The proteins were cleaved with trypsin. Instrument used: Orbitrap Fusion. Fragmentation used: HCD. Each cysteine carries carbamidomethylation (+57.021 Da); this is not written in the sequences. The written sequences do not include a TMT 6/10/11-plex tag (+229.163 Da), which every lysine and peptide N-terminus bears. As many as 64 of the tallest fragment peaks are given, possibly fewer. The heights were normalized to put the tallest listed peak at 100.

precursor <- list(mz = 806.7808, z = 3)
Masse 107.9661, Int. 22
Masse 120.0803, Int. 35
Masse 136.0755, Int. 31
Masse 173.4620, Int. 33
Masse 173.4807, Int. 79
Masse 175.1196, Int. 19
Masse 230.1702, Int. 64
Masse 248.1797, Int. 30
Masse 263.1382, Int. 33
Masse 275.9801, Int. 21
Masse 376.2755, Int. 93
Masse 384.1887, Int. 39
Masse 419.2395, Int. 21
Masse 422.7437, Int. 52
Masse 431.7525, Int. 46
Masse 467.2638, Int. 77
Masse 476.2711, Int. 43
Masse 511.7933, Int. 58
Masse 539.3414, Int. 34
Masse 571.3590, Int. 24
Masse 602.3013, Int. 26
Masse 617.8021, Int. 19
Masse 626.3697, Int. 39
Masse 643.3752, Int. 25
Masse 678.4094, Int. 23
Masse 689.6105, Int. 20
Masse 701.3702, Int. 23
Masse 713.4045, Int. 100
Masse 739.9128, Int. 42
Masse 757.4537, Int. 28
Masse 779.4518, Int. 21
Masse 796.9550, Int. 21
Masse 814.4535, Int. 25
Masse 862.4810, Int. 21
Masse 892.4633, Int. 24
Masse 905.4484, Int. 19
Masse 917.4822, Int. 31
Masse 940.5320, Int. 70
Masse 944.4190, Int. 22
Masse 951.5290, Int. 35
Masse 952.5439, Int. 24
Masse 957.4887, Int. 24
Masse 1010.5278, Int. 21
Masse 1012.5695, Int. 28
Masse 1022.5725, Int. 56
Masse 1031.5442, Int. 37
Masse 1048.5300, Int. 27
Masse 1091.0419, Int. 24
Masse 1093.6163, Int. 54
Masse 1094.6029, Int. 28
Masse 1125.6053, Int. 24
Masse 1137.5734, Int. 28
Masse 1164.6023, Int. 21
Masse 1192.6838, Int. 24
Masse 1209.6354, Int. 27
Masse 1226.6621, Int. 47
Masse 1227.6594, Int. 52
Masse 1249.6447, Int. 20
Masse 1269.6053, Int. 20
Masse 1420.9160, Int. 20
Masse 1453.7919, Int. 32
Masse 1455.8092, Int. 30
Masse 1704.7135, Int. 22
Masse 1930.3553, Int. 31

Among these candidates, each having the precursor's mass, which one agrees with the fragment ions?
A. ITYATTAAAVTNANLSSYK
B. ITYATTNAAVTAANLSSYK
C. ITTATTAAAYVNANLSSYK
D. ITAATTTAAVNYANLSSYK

A, namely ITYATTAAAVTNANLSSYK.

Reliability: high, 99%
Ions assigned: [(713.4045, "y4"), (376.2755, "y1"), (940.5320, "y6"), (230.1702, "tag ion"), (1022.5725, "b8"), (1093.6163, "b9"), (1227.6594, "y9 13C"), (1226.6621, "y9"), (626.3697, "y3"), (951.5290, "b7"), (539.3414, "y2"), (136.0755, "imm(Y)"), (1209.6354, "y9-NH3"), (1125.6053, "y8"), (1192.6838, "b10"), (678.4094, "b4"), (862.4810, "b6-H2O"), (779.4518, "b5")]